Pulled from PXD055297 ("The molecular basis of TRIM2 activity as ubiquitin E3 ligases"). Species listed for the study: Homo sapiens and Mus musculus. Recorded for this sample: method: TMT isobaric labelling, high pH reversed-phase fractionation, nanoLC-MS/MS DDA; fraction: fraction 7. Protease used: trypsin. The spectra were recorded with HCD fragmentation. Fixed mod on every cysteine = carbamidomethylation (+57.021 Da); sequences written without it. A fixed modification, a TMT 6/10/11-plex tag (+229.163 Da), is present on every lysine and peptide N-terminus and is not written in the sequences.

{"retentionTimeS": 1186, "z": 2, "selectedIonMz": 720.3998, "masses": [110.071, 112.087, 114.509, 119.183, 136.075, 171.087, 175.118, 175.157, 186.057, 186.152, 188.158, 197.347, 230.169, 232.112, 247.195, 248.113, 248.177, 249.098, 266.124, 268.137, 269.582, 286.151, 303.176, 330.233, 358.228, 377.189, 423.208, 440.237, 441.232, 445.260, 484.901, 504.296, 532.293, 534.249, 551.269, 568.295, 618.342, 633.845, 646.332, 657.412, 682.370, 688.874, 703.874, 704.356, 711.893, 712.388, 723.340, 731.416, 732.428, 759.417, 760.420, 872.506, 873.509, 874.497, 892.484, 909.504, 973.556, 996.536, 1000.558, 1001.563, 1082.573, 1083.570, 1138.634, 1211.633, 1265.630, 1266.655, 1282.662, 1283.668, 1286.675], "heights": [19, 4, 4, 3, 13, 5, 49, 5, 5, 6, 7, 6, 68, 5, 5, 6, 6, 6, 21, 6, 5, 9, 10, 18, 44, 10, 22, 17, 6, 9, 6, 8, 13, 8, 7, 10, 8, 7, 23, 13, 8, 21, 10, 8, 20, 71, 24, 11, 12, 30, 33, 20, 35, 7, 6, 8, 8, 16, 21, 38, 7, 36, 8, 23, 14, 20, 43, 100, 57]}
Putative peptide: QSSNLIQHQR, probability 50%; QSSNLLQHQR, probability 50%
These differ only by I and L, which have the same mass.
Neutral mass: 1438.785 Da
Assignments (first sequence): 110.071 is H immonium; 112.087 is R-NH3 immonium; 175.118 is y1; 230.169 is tag ion; 286.151 is y2-NH3; 303.176 is y2; 330.233 is a1; 358.228 is b1; 423.208 is y3-NH3; 440.237 is y3; 445.260 is b2; 504.296 is a3; 532.293 is b3; 551.269 is y4-NH3; 568.295 is y4; 618.342 is a4; 646.332 is b4; 711.893 is precursor-NH3++; 759.417 is b5; 872.506 is b6; 1000.558 is b7; 1082.573 is y9